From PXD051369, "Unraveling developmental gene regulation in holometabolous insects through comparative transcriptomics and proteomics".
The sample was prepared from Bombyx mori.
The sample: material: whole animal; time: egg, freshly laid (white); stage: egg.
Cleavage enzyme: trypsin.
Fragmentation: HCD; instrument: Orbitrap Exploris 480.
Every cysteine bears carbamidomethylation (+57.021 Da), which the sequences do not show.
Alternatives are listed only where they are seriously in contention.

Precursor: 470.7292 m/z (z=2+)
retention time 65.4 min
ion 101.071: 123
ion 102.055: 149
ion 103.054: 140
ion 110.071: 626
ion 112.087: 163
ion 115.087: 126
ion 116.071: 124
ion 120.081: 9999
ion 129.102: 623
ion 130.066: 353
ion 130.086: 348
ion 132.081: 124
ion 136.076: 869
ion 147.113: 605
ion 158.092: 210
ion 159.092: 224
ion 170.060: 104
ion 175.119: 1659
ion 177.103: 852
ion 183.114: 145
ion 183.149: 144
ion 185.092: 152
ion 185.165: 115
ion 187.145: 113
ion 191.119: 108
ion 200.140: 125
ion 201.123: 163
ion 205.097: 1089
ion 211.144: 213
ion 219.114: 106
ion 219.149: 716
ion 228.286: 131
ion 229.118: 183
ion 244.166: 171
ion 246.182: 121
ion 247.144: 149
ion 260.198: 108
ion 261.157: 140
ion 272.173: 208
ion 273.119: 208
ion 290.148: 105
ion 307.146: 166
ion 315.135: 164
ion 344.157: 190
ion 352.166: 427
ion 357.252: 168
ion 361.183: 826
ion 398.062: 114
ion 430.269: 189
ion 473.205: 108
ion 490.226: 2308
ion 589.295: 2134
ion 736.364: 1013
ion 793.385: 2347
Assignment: FGFVEADR - confident
PTMs: none
Molecular formula: C43H61N11O13
Calculated mass: 939.4450 Da
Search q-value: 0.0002
Species: Bombyx mori
Peak labels:
ion 101.071: 123 "unassigned"
ion 102.055: 149 "immonium E"
ion 103.054: 140 "unassigned"
ion 110.071: 626 "unassigned"
ion 112.087: 163 "immonium R-NH3"
ion 115.087: 126 "unassigned"
ion 116.071: 124 "unassigned"
ion 120.081: 9999 "immonium F"
ion 129.102: 623 "unassigned"
ion 130.066: 353 "unassigned"
ion 130.086: 348 "unassigned"
ion 132.081: 124 "unassigned"
ion 136.076: 869 "unassigned"
ion 147.113: 605 "unassigned"
ion 158.092: 210 "y1-NH3"
ion 159.092: 224 "unassigned"
ion 170.060: 104 "unassigned"
ion 175.119: 1659 "y1"
ion 177.103: 852 "a2"
ion 183.114: 145 "unassigned"
ion 183.149: 144 "unassigned"
ion 185.092: 152 "unassigned"
ion 185.165: 115 "unassigned"
ion 187.145: 113 "unassigned"
ion 191.119: 108 "unassigned"
ion 200.140: 125 "unassigned"
ion 201.123: 163 "internal VE-CO"
ion 205.097: 1089 "b2"
ion 211.144: 213 "unassigned"
ion 219.114: 106 "unassigned"
ion 219.149: 716 "internal FV-CO"
ion 228.286: 131 "unassigned"
ion 229.118: 183 "internal VE"
ion 244.166: 171 "unassigned"
ion 246.182: 121 "unassigned"
ion 247.144: 149 "internal FV"
ion 260.198: 108 "unassigned"
ion 261.157: 140 "unassigned"
ion 272.173: 208 "unassigned"
ion 273.119: 208 "y2-NH3"
ion 290.148: 105 "y2"
ion 307.146: 166 "unassigned"
ion 315.135: 164 "unassigned"
ion 344.157: 190 "y3-NH3"
ion 352.166: 427 "b3"
ion 357.252: 168 "unassigned"
ion 361.183: 826 "y3"
ion 398.062: 114 "unassigned"
ion 430.269: 189 "unassigned"
ion 473.205: 108 "y4-NH3"
ion 490.226: 2308 "y4"
ion 589.295: 2134 "y5"
ion 736.364: 1013 "y6"
ion 793.385: 2347 "y7"